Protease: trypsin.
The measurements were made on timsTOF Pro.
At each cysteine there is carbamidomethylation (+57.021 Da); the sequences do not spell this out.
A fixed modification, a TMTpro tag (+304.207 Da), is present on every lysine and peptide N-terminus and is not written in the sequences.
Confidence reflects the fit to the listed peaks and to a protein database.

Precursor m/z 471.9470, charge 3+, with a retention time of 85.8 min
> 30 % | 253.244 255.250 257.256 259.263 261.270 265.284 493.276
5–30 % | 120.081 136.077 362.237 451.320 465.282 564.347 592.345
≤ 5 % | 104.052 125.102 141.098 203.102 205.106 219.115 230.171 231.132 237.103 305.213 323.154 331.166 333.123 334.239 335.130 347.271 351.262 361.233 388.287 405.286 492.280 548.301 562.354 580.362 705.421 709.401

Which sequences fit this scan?
GMVIEEK (very strong, 99%)

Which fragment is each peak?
{"Imm-M": 104.052, "tag ion": 305.213, "a1": 334.239, "b1": 362.237, "y1": 451.320, "a2": 465.282, "b2": 493.276, "y2-H2O": 562.354, "a3": 564.347, "y2": 580.362, "b3": 592.345, "y3": 709.401}

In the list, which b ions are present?
b1, b2 and b3.

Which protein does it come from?
Phosphopantothenate--cysteine ligase (Ppcs, G3IEX5), residues 288 to 294.

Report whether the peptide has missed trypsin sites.
None were missed.

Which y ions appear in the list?
y1, y2 and y3.